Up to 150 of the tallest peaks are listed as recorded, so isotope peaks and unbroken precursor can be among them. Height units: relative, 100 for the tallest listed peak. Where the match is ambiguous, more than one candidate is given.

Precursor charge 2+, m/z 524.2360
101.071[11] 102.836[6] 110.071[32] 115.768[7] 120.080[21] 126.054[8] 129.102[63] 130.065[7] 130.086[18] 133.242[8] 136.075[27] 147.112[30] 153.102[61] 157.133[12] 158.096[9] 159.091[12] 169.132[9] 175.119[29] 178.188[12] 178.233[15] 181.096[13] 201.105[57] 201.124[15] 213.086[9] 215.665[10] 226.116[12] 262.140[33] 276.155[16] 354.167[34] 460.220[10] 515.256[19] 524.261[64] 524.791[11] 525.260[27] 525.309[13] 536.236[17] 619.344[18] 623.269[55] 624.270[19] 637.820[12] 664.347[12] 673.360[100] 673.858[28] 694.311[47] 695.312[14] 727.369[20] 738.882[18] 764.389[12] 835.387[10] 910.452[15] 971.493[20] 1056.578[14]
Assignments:
147.11 → y1
276.16 → y2
536.24 → y4
623.27 → y5
694.31 → y6
354.17 → b3
129.10 → y1-H2O
130.09 → y1-NH3
213.09 → a2
101.07 → immonium Q
624.27 → y5 iso1
695.31 → y6 iso1
Likeliest peptide: [-17.0265]-QELASMEEK
Est. probability: 99%
Other possibilities: none close
Error: -1.5 ppm; Matched intensity: 28%; Order not fixed by the main ion series: Q1-L3, M6-E7

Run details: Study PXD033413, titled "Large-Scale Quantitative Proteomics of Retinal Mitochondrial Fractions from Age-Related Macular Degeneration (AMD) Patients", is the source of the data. The biological material was derived from Homo sapiens. Conditions of this sample: material: retinal pigment epithelium, organelle-enriched fraction; clinical group: no AMD (Minnesota Grading System stage 1). The proteins underwent trypsin digestion. Source instrument: Orbitrap Fusion Lumos.